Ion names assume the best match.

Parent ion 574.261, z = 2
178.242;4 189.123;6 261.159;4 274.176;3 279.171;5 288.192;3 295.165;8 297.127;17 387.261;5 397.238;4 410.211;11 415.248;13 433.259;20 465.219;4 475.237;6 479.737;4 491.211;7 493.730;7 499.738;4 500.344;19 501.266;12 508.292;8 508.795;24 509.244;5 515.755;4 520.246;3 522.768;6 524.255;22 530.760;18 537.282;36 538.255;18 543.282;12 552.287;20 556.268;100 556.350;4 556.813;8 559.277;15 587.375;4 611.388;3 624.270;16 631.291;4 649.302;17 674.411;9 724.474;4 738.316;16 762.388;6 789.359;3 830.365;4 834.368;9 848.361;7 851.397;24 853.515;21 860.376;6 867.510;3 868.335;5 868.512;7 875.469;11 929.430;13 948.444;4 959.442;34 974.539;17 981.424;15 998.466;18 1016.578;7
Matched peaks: 297.127 (y2), 410.211 (y3), 524.255 (y4), 624.270 (b5), 738.316 (b6), 851.397 (b7), 998.466 (b8), 834.368 (b7-NH3)
Candidate: YMDTLNIFM [very strong, 99%]
PTMs: none
Matched intensity: 18%
Protein match: Growth hormone-inducible transmembrane protein (GHITM, Q9H3K2)
Organism: Homo sapiens
Observed mass: 1146.507 Da
Likely interfering peptide: RILDILEYI, charge 2, m/z 574.34; its peaks: 295.165 (y2), 611.388 (b5), 724.474 (b6), 853.515 (b7), 1016.578 (b8)

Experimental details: Taxon: Homo sapiens. Sample conditions: material: CD34-enriched hematopoietic progenitor cells from mobilized blood; clinical group: benign (no hematological malignancy); extract: HLA class I peptides (W6/32 immunoaffinity); method: nano-LC-MS/MS, Orbitrap Fusion Lumos, CID, positive. No protease digestion was performed before the peptides were measured. The fragmentation method was CID.